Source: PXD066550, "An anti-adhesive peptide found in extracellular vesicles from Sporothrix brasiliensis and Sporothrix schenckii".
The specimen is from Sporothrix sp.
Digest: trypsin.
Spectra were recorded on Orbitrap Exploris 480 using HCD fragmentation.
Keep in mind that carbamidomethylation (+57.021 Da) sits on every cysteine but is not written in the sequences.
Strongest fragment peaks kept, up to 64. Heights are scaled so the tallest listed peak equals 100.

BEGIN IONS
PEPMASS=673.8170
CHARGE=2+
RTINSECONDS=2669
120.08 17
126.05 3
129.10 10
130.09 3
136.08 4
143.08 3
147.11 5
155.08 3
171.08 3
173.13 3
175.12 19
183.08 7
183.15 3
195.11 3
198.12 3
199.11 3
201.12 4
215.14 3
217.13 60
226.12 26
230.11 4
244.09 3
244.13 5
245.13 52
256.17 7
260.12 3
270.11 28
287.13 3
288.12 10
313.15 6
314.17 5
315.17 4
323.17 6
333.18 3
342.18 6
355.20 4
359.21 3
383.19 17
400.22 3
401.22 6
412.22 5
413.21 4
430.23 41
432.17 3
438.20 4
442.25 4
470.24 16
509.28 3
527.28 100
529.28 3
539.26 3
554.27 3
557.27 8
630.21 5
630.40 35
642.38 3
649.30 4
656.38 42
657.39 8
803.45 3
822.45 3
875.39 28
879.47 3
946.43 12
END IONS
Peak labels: 129.10 = y1-H2O; 130.09 = y1-NH3; 147.11 = y1; 183.08 = b2-H2O; 260.12 = a3; 270.11 = b3-H2O; 288.12 = b3; 383.19 = b4-H2O; 438.20 = y7 2+; 649.30 = y5; 875.39 = y7; 946.43 = y8
Peptide: [Acetyl]-SASLAPECNEVK
Reliability: 0.90
Other candidates: none close
Mods: acetylation on the N-terminus; Chemical formula: C55H91N15O22S; Mass error: +0.8 ppm; Backbone bonds with an ion: 5 of 11